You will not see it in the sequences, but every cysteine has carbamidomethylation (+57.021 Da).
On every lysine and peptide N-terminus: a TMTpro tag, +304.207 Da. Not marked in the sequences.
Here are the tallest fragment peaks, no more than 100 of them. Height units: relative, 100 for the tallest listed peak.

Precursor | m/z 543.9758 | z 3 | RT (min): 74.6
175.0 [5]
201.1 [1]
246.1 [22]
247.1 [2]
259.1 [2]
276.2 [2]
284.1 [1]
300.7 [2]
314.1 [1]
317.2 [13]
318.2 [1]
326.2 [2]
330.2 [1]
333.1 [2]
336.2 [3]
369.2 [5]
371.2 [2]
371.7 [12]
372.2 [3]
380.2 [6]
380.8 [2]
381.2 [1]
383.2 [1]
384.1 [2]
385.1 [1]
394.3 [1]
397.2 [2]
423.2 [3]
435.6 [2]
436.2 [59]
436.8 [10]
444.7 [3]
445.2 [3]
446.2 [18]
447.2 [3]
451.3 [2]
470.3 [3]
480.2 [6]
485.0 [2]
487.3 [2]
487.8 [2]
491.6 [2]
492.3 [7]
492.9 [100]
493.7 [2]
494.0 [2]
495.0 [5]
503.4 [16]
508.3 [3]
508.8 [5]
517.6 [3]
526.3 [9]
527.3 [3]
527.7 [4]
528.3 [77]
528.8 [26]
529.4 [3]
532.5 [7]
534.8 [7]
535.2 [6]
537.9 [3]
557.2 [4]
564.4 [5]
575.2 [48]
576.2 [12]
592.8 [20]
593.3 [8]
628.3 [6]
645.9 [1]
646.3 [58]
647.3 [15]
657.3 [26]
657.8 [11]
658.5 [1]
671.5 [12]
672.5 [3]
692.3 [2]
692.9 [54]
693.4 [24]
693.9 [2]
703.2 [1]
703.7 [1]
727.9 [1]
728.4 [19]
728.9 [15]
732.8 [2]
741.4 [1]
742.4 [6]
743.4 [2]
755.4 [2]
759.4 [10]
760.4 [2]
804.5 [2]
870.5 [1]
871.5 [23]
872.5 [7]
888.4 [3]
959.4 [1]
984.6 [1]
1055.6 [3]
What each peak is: 246.1 y2 +AR | 317.2 y3 +A | 446.2 y4 +E | 575.2 y5 +E | 646.3 y6 +A | 759.4 y7 +L | 380.2 y7^2 | 888.4 y8 +E | 444.7 y8^2 | 480.2 y9^2 +A | 564.4 y11^2 +PA | 503.4 b2 +VV | 671.5 b4 +PA | 871.5 b6 +AE | 436.2 b6^2 | 492.9 b7^2 +L | 1055.6 b8 +A | 528.3 b8^2 | 592.8 b9^2 +E | 657.3 b10^2 +E | 692.9 b11^2 +A | 728.4 b12^2 +A | 557.2 y5-H2O | 628.3 y6-H2O | 447.2 y4 iso1 | 576.2 y5 iso1 | 647.3 y6 iso1 | 672.5 b4 iso1 | 760.4 y7 iso1 | 872.5 b6 iso1
Assignment: VVPAAELAEEAAR
Match confidence: near certain
Other candidates: nothing close
Modifications: only the fixed ones; Elemental formula: C65[13C]7H121N17[15N]2O23; Error: -0.2 ppm; Share of listed intensity explained: 71%; Bonds covered: 10 of 12; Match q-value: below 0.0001; Species: Streptomyces formicae; Precursor neutral mass: 1628.906 Da

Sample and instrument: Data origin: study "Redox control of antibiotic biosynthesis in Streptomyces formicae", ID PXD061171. organism=Streptomyces formicae. Experimental condition: material: whole-cell biomass; medium: SFM agar; time: 5 days growth. Protein digestion was performed with trypsin. Measured on Orbitrap Eclipse (CID). MS2 resolution: low (0.5 m/z tolerance).